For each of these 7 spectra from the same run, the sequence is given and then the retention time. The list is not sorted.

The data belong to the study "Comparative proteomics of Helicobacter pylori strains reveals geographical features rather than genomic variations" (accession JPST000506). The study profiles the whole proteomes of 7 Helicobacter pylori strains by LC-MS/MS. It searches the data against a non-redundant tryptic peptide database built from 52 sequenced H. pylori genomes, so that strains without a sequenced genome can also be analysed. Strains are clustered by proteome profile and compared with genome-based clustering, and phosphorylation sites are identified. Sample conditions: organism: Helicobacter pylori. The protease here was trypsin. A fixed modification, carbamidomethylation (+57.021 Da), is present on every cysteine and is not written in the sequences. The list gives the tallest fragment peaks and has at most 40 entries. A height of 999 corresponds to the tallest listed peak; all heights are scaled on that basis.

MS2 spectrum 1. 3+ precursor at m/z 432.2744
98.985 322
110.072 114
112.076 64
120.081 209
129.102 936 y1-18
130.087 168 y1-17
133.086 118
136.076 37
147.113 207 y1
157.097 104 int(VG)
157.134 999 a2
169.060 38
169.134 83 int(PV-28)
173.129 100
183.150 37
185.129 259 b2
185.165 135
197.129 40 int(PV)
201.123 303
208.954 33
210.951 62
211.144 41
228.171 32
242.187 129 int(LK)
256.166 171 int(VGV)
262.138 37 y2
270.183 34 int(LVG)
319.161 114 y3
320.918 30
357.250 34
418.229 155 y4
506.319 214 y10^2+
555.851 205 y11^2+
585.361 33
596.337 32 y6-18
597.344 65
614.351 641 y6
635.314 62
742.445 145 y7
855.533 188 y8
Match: ALVGVLKPVVGDK
Confidence: 0.99
Other contenders: nothing close
RT: 112.0 min

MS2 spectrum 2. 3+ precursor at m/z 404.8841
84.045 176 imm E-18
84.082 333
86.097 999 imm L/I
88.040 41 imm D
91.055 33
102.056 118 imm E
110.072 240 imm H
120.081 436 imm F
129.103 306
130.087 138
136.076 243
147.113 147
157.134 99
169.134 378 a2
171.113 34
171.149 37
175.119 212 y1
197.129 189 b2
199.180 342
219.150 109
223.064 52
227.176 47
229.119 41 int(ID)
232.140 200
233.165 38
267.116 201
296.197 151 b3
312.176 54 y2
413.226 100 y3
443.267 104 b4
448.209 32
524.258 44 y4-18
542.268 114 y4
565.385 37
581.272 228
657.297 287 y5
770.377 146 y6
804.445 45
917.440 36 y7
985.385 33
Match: PVVFIDETHR
Confidence: 0.99
Other contenders: nothing close
RT: 70.8 min

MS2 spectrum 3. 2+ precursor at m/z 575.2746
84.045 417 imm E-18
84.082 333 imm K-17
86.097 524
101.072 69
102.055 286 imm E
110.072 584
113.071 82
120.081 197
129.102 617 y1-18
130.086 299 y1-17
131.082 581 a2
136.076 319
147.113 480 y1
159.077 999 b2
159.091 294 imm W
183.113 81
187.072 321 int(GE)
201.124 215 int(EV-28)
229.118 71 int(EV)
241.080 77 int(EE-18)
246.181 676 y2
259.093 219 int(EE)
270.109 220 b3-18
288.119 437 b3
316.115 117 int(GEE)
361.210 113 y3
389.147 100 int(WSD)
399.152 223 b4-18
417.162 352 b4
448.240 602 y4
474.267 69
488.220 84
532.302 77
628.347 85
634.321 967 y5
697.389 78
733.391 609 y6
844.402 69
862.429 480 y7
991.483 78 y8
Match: TGEEVWSDVK
Confidence: 0.99
Other contenders: nothing close
RT: 76.9 min

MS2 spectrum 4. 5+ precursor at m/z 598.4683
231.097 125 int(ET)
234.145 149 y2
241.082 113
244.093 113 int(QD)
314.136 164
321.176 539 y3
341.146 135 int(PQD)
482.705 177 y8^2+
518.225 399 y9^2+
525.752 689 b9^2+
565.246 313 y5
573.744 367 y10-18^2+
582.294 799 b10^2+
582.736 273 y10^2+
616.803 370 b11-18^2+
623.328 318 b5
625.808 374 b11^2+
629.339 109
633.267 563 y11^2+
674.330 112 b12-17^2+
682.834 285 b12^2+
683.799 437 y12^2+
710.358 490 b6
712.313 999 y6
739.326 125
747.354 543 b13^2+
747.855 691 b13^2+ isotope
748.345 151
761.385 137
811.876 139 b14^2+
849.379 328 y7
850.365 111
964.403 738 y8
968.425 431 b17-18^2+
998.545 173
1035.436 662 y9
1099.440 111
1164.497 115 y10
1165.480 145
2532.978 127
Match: KTQQHSPQDLSNEETTEAN[+0.9840]HFEDSSK
Confidence: 0.99
Other contenders: nothing close
RT: 23.3 min

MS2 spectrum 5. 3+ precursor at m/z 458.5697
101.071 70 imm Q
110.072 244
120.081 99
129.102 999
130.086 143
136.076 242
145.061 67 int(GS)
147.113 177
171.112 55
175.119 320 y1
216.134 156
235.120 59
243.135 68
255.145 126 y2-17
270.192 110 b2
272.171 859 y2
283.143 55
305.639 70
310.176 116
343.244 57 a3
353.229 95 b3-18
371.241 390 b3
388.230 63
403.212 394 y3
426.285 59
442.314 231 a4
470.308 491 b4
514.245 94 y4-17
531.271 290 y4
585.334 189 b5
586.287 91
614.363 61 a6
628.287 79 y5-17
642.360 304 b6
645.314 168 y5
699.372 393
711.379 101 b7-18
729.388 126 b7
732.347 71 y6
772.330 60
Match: RLTVN[+0.9840]GSNQMPR
Confidence: 0.99
Other contenders: nothing close
RT: 16.8 min

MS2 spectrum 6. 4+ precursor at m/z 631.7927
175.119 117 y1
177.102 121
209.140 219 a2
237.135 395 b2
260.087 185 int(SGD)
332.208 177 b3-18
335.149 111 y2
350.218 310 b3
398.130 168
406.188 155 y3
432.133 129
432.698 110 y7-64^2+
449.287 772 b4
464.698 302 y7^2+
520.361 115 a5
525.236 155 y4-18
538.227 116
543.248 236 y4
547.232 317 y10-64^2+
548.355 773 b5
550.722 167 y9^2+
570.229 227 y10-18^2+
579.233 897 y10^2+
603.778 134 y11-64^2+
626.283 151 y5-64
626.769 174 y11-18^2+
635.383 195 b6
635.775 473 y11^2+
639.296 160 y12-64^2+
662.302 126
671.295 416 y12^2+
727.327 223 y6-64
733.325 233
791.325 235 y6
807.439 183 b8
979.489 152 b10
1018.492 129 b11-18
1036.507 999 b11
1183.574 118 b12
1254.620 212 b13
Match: HVIVVSGDGDGFAIGGN[+0.9840]HTM[+15.9949]HACR
Confidence: 0.95
Other contenders: nothing close
RT: 93.8 min

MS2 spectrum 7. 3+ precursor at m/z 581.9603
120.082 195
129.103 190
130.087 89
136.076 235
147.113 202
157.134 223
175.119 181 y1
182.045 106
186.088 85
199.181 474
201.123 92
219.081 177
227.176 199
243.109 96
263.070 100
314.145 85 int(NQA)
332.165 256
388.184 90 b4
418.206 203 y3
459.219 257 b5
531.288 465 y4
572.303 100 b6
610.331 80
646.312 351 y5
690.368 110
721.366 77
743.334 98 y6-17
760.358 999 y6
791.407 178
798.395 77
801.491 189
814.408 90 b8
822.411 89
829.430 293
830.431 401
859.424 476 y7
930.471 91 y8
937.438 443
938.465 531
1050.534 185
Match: TSAQAINQAVNN[+0.9840]LNER
Confidence: 0.98
Other contenders: nothing close
RT: 91.8 min